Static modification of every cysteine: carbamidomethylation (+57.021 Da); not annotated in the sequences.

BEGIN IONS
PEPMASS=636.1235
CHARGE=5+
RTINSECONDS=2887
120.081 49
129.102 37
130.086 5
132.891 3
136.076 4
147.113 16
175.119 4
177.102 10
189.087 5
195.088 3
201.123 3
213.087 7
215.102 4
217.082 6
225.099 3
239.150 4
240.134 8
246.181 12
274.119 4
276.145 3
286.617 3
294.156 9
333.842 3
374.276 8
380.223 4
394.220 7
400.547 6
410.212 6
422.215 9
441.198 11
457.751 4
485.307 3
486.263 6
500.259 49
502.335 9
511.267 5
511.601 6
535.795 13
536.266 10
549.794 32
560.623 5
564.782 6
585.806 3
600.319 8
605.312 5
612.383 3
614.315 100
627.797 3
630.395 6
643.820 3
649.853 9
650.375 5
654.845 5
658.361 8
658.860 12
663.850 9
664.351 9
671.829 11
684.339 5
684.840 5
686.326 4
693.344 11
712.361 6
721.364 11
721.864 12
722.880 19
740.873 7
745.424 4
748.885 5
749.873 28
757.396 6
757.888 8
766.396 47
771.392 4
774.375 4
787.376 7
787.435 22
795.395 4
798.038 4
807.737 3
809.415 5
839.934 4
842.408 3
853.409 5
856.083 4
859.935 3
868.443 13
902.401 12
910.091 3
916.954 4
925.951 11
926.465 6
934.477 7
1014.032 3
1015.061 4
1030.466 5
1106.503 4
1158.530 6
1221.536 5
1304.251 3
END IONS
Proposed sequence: VGHSIRHPDVEVDGFSELRWDDQQKVK [99%]
Mods: none | Elemental formula: C139H214N42O44 | Bond coverage: 18 of 26 | Organism: Homo sapiens | Measured neutral mass: 3175.581 Da
Ion assignments:
614.315: b11²⁺
500.259: b9²⁺
120.081: imm(F)
766.396: y12²⁺
129.102: a2
549.794: b10²⁺
749.873: b14²⁺
787.435: b7
722.880: y11²⁺
147.113: y1
868.443: y14²⁺
721.864: b13²⁺ 13C
658.860: y10²⁺ 13C
246.181: y2
721.364: b13²⁺
925.951: y15²⁺
441.198: internal PDVE
294.156: b3
502.335: y4
664.351: b12²⁺ 13C
649.853: y10-NH3²⁺
422.215: y7-NH3²⁺
663.850: b12²⁺
757.888: y12-NH3²⁺
374.276: y3
658.361: y10²⁺
213.087: internal PD
394.220: b7²⁺
740.873: b14-H2O²⁺
757.396: y12-H2O²⁺
712.361: b13-H2O²⁺
511.601: y12³⁺ 13C
630.395: y5
217.082: internal SE
130.086: y1-NH3
189.087: internal SE-CO
650.375: b6
605.312: b11-H2O²⁺
511.267: y12³⁺
654.845: b12-H2O²⁺
839.934: y13²⁺
916.954: y15-H2O²⁺
215.102: internal DV
745.424: y6
859.935: y14-NH3²⁺
276.145: b3-H2O
225.099: internal HS
195.088: internal GH
485.307: y4-NH3
333.842: b9³⁺
201.123: internal SI

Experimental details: Sample organism: Homo sapiens. Sample conditions: clinical group: histologically normal; time: fetal; material: ovary; extract: basic reversed-phase peptide fractionation; method: basic reversed-phase fractionation, LTQ Orbitrap Elite; fraction: 10. The proteins underwent trypsin digestion. The spectra were recorded with HCD fragmentation.